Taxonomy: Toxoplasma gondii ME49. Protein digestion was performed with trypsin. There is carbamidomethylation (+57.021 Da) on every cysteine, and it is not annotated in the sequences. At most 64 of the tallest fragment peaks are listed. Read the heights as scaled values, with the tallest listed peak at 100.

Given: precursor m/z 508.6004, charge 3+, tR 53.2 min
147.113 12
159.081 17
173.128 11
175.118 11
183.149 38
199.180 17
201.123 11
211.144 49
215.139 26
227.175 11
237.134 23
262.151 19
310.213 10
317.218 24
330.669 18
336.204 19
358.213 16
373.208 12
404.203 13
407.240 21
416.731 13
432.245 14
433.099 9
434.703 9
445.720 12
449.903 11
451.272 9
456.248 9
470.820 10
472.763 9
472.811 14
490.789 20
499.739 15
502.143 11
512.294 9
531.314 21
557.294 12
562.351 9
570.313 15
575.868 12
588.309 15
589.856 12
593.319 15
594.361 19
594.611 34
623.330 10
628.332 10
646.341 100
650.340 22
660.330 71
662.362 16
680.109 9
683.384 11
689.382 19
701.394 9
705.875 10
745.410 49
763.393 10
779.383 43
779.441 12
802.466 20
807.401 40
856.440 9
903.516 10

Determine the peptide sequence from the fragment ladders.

Precursor neutral mass is 1522.779 Da (m/z 508.6004, charge state 3+).

With water plus a proton (19.018) as the starting point, the y ladder from the C-terminus reads:
y1 147.113: +128.095 = K
y3 317.218: +170.105 = a gap that fits A + V, or G + L/I (order open)
y4 432.245: +115.027 = D
y5 531.314: +99.069 = V
y6 646.341: +115.027 = D
y7 745.410: +99.069 = V
Interval from the last y ion to the full peptide (MH+): 778.38 = a stretch of undetermined residues

b series | from N-terminus | start H+ (1.007):
b2 237.134: +236.127 = a gap that fits H + V (order open)
b3 336.204: +99.070 = V
b4 407.240: +71.036 = A
b5 593.319: +186.079 = W
b6 650.340: +57.021 = G
b7 779.383: +129.043 = E

Result: [236.127]VAWGEVDVD[170.105]K, incomplete where a mass is shown.

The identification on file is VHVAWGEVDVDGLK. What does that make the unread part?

The gap of 236.127 is VH, calculated 236.127.
The gap of 170.105 is GL, calculated 170.106.
Whole peptide: calculated 1522.778 Da, measured 1522.779.

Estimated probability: 99%
Marked peaks:
- 147.113: y1
- 237.134: b2
- 317.218: y3
- 336.204: b3
- 373.208: y7 2+
- 407.240: b4
- 432.245: y4
- 531.314: y5
- 593.319: b5
- 628.332: y6-H2O
- 646.341: y6
- 650.340: b6
- 745.410: y7
- 779.383: b7
- 856.440: y8-H2O